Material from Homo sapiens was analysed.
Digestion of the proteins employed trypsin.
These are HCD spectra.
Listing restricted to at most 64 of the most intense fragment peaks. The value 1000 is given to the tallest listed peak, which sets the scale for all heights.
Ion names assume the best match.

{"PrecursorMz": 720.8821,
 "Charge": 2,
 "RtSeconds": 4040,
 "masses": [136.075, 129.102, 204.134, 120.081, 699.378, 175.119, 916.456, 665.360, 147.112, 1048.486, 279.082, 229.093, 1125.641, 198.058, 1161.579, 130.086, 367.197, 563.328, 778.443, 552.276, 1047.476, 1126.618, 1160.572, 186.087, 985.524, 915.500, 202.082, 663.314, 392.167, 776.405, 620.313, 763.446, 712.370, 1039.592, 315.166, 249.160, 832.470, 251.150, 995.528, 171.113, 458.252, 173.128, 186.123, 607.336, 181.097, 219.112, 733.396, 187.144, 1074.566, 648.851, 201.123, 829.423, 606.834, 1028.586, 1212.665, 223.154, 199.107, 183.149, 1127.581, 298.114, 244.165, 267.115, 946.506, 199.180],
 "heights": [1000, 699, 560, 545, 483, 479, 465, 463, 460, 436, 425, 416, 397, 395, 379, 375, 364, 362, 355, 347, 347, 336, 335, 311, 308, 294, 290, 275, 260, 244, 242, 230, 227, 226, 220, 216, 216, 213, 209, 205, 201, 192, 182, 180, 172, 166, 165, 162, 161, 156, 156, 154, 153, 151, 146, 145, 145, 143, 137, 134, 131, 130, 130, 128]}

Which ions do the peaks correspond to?
136.08 -> imm Y, 129.10 -> y1-H2O, 204.13 -> y2, 665.36 -> y6, 147.11 -> y1, 229.09 -> b2, 1125.64 -> y10, 130.09 -> y1-NH3, 367.20 -> y3, 563.33 -> y10^2, 778.44 -> y7, 552.28 -> y5, 915.50 -> y8, 663.31 -> b6, 776.41 -> b7, 712.37 -> prec-NH3^2, 458.25 -> y8^2, 186.12 -> y2-H2O, 607.34 -> y11^2 iso1, 1074.57 -> b10, 606.83 -> y11^2, 1028.59 -> y9, 1212.67 -> y11, 298.11 -> b3-H2O, 946.51 -> b9

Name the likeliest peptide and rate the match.
(carb)-GQSPLHILGQYGK
Probability correct: 99%

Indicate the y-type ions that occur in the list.
y1, y2, y3, y5, y6, y7, y8, y9, y10 and y11.

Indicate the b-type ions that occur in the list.
b2, b6, b7, b9 and b10.